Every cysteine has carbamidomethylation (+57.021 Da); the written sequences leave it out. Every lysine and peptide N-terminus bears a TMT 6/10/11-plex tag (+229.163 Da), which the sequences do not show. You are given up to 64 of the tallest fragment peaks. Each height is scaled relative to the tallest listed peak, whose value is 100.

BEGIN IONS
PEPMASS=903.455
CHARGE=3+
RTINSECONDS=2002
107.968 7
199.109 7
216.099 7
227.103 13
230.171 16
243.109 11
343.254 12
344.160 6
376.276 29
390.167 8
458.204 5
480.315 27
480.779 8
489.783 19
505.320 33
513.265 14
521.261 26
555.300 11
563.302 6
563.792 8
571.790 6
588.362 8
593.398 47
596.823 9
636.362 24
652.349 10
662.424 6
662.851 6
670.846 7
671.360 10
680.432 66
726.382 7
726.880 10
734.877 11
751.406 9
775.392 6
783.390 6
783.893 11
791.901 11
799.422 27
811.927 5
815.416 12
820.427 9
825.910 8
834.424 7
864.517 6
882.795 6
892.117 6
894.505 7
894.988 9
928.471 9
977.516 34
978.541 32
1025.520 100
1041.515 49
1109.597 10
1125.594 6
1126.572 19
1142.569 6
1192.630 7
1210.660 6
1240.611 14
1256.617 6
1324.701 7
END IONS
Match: LHISPSNM(ox)TNQNTPEYMEK
Probability: 80%
Runners-up: LHISPSNMTNQNTPEYM(ox)EK 20%
Localization is not certain.
Measured neutral mass: 2707.343 Da
Annotated peaks (top candidate):
m/z 199.109: internal TP
m/z 216.099: internal TN
m/z 227.103: internal PE
m/z 230.171: intact tag
m/z 243.109: internal NQ
m/z 343.254: b1
m/z 344.160: internal TNQ
m/z 376.276: y1
m/z 390.167: internal PEY
m/z 458.204: internal TNQN
m/z 480.315: b2
m/z 480.779: b7-H2O^2+
m/z 489.783: b7^2+
m/z 505.320: y2
m/z 513.265: y6^2+
m/z 563.302: b8^2+
m/z 563.792: y7^2+
m/z 593.398: b3
m/z 636.362: y3
m/z 662.424: b4-H2O
m/z 670.846: b10^2+
m/z 680.432: b4
m/z 734.877: b11^2+
m/z 783.390: b12-NH3^2+
m/z 791.901: b12^2+
m/z 799.422: y4
m/z 864.517: b6
m/z 928.471: y5
m/z 1025.520: y6
m/z 1125.594: b8
m/z 1126.572: y7
m/z 1240.611: y8

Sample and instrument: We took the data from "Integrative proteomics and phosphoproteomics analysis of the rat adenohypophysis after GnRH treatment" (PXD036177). Material from Rattus norvegicus was analysed. Recorded for this sample: material: adenohypophysis; multiplexed conditions: negative control and GnRH (gonadorelin) treated. Protease: trypsin. Setup: Q Exactive HF, HCD.